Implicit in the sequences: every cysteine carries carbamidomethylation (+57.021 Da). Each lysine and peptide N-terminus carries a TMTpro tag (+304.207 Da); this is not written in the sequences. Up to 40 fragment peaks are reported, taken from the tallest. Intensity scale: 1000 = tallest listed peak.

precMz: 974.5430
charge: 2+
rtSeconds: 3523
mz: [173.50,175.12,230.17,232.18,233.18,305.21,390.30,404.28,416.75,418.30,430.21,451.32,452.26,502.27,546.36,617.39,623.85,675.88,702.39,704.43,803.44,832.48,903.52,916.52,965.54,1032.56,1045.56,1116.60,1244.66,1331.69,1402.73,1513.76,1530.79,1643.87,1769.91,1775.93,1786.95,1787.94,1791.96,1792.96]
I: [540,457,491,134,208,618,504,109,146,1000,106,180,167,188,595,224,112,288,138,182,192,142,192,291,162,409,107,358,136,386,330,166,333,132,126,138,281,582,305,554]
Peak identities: 175.12 [y1]; 502.27 [y4]; 702.39 [y6]; 803.44 [y7]; 916.52 [y8]; 1045.56 [y9]; 1116.60 [y10]; 1244.66 [y11]; 1331.69 [y12]; 1402.73 [y13]; 1530.79 [y14]; 418.30 [b1]; 546.36 [b2]; 617.39 [b3]; 704.43 [b4]; 832.48 [b5]; 903.52 [b6]; 1032.56 [b7]; 1513.76 [y14-NH3]; 390.30 [a1]; 965.54 [parent-H2O++]; 305.21 [cleaved tag]
Plausible peptides:
1) LQASQAEITSLQQAR, 99%
Modified residues: only the fixed ones
Molecular formula: C76[13C]7H143N23[15N]2O28
Calculated mass: 1947.0710 Da
Cleavages seen: 11 of 14
From protein: Golgin A3 (Golga3, D3ZLD5)
Order not fixed by the main ion series: S10-L11, Q12-A14

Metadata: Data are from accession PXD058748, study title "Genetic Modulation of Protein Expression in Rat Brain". The sample was obtained from Rattus norvegicus. Sample conditions: material: whole brain. Digest: trypsin. Spectra from Orbitrap Fusion, fragmentation method HCD.